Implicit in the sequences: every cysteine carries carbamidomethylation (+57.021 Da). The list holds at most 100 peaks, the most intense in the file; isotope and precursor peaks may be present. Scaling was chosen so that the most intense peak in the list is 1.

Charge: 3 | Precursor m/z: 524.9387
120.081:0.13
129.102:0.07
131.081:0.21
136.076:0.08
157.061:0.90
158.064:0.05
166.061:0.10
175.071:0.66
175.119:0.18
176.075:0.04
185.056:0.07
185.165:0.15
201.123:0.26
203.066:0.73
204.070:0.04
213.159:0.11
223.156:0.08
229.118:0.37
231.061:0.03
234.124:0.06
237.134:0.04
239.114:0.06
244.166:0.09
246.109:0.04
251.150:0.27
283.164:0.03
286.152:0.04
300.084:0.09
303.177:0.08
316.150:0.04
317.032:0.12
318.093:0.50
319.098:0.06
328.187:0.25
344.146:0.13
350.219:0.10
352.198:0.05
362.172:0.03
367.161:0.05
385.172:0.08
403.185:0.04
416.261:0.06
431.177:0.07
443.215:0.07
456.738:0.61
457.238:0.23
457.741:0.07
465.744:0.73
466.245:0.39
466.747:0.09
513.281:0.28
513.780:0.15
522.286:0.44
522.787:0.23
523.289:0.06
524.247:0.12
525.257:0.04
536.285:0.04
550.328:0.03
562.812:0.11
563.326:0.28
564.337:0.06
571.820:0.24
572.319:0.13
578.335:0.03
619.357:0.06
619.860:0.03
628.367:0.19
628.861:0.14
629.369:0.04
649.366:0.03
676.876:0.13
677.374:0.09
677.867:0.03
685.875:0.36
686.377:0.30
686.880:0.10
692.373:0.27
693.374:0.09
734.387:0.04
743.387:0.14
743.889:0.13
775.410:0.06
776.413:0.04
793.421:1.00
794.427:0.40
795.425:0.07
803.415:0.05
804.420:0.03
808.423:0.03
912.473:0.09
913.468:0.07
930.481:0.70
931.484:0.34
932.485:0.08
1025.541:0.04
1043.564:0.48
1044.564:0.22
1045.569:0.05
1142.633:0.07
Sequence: SDDLVLHTEFLQR
Posterior probability: 99%
Mods: none
Molecular formula: C69H109N19O23
Matched intensity: 84%
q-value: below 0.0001
Neutral mass: 1571.794 Da
Assignments:
y6: 793.421
b2: 203.066
y7++: 465.744
y7: 930.481
a2: 175.071
y7-H2O++: 456.738
b3: 318.093
y8: 1043.564
y8++: 522.286
y6 isotope: 794.427
y7++ isotope: 466.245
int DL: 229.118
y11++: 685.875
y7 isotope: 931.484
y11++ isotope: 686.377
y8-H2O++: 513.281
y4: 563.326
int LH: 251.150
y5: 692.373
int DL-CO: 201.123
int DLV: 328.187
y9++: 571.820
y7-H2O++ isotope: 457.238
y8++ isotope: 522.787
y8 isotope: 1044.564
y10++: 628.367
y1: 175.119
y8-H2O++ isotope: 513.780
int LV-CO: 185.165
y12++: 743.387
y9++ isotope: 572.319
y11-H2O++: 676.876
F immonium: 120.081
y12++ isotope: 743.889
int DDL: 344.146
int LV: 213.159
y9-H2O++: 562.812
int VLH: 350.219
y11++ 2nd isotope: 686.880
y7++ 2nd isotope: 466.747
y11-H2O++ isotope: 677.374
b3-H2O: 300.084
y7-H2O: 912.473
y5 isotope: 693.374
y2: 303.177
y7 2nd isotope: 932.485
int LH-CO: 223.156
int DDLV: 443.215
y7-H2O++ 2nd isotope: 457.741
b4: 431.177
b2-H2O: 185.056
y6 2nd isotope: 795.425
y9: 1142.633
y3: 416.261
y8++ 2nd isotope: 523.289
int HT: 239.114
b3 isotope: 319.098
y6-H2O: 775.410
y10-H2O++: 619.357
int LHT: 352.198
y8 2nd isotope: 1045.569
a2 isotope: 176.075
a4: 403.185
b2 isotope: 204.070
y2-NH3: 286.152
y12-H2O++: 734.387
y6-H2O isotope: 776.413
y10-H2O++ isotope: 619.860
int DD: 231.061

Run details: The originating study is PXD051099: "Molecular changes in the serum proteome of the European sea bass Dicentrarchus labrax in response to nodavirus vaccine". Organism: Dicentrarchus labrax. Experimental condition: material: blood serum. The digest was prepared with trypsin. Instrument: Orbitrap Exploris 480.